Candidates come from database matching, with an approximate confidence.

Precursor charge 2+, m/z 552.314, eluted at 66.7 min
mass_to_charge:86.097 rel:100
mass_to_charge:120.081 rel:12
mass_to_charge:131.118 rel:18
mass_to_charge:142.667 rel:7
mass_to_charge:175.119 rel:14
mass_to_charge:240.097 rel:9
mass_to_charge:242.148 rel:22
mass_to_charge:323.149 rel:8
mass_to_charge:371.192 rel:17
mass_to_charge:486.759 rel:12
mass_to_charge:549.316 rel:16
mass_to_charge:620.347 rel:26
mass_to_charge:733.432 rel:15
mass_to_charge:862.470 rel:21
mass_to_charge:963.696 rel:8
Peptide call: IQELAFLNR
Confidence in the match: 99%
Mods: none
Backbone bonds with an ion: 5 of 8
Organism: Streptococcus pneumoniae
Precursor neutral mass: 1102.613 Da
Labelled peaks: y(1) (175.119); y(4) (549.316); y(5) (620.347); y(6) (733.432); y(7) (862.470); b(2) (242.148); b(3) (371.192); y(8)-H2O++ (486.759); immonium L/I (86.097); immonium F (120.081)

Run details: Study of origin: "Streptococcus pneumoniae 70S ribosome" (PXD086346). This one is from Streptococcus pneumoniae TIGR4. Sample details: strain: TIGR4; material: purified 70S ribosome; extract: in-gel trypsin digest, three gel slices. Digestion was done with trypsin. Spectrometer: Q Exactive HF.